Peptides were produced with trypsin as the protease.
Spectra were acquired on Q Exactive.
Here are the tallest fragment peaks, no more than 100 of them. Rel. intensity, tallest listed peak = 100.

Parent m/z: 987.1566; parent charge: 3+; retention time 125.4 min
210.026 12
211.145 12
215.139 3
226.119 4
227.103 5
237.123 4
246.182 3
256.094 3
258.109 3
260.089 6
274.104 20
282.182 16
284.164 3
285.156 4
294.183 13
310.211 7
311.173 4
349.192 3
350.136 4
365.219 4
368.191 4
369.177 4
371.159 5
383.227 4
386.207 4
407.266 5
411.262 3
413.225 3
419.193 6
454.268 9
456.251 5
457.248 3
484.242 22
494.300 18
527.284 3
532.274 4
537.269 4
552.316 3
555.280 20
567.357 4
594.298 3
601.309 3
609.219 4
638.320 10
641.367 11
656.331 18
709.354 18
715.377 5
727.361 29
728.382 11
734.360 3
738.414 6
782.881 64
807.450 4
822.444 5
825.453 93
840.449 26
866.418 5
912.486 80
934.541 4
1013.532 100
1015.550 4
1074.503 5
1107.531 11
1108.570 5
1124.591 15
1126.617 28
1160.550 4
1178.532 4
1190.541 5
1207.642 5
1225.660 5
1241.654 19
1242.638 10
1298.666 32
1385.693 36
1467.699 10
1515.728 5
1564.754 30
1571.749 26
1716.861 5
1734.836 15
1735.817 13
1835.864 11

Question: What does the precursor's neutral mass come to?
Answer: Taking the proton mass 1.00728 off the m/z and then multiplying by 3 gives 2958.448 Da.

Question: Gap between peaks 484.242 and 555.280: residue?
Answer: That is a gap of 71.038, so it matches alanine (A) (residue mass 71.037).

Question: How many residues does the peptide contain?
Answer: The peptide has 29 residues.

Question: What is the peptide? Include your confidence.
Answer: SGEPIATAIGNLTYGESGDLTSPSFSLFK
Est. probability: 99%
Next best: none

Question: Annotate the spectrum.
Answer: 294.18 -> y2, 407.27 -> y3, 494.30 -> y4, 641.37 -> y5, 825.45 -> y7, 413.23 -> y7 2+, 912.49 -> y8, 1013.53 -> y9, 1126.62 -> y10, 1241.65 -> y11, 1298.67 -> y12, 1385.69 -> y13, 1571.75 -> y15, 1734.84 -> y16, 1835.86 -> y17, 274.10 -> b3, 371.16 -> b4, 484.24 -> b5, 555.28 -> b6, 656.33 -> b7, 727.36 -> b8, 840.45 -> b9, 1124.59 -> b12, 1225.66 -> b13, 807.45 -> y7-H2O, 256.09 -> b3-H2O, 537.27 -> b6-H2O, 638.32 -> b7-H2O, 709.35 -> b8-H2O, 822.44 -> b9-H2O, 1207.64 -> b13-H2O, 527.28 -> a6, 211.15 -> int(PI), 215.14 -> int(LT), 227.10 -> int(EP), 260.09 -> int(SGD), 282.18 -> int(PIA), 285.16 -> int(IGN), 350.14 -> int(YGE), 383.23 -> int(PIAT), 386.21 -> int(GNLT), 419.19 -> int(SPSF), 454.27 -> int(PIATA)

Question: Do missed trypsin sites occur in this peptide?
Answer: None.